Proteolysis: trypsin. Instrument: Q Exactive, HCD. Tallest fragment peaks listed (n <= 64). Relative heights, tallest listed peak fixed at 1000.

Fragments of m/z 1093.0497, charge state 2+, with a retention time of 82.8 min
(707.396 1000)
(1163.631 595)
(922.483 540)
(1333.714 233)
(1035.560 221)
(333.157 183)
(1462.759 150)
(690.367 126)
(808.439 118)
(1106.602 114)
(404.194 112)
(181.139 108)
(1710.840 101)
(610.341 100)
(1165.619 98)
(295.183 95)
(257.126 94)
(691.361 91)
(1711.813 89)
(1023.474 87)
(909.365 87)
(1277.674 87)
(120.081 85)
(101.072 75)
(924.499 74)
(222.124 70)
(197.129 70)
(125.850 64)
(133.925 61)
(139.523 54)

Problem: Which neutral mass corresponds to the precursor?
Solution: 2184.085 Da, i.e. (m/z − 1.00728) × 2.

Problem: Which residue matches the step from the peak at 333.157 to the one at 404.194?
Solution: The distance between the peaks is 71.037, which fits the residue mass of alanine (A), 71.037.

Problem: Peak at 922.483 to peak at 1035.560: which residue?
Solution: The gap is 113.077, which matches leucine or isoleucine (L/I), residue mass 113.084.

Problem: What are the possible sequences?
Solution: FGQAATM[+15.9949]EGIGAIGGTPPAFNR[+6.0201] (prob. 99%)

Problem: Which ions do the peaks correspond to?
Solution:
mz,ion
101.072,Imm-Q
120.081,Imm-F
181.139,y1+
257.126,internal-GQA
295.183,y2+
333.157,b3+
404.194,b4+
610.341,y5+
690.367,y6-NH3+
707.396,y6+
808.439,y7+
909.365,b9+
922.483,y9+
1035.560,y10+
1106.602,y11+
1163.631,y12+
1333.714,y14+
1462.759,y15+
1710.840,y17+

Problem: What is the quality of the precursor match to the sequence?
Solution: Calculation gives m/z 1093.0437, hence an error of +5.5 ppm.

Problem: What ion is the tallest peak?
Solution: The ion y6+ accounts for m/z 707.396: the last 6 residues (PPAFNR), charge 1+.

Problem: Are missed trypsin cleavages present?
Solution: No missed cleavages.

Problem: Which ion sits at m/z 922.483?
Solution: m/z 922.483 is due to y9+, that is, the last 9 residues (GGTPPAFNR), charge 1+.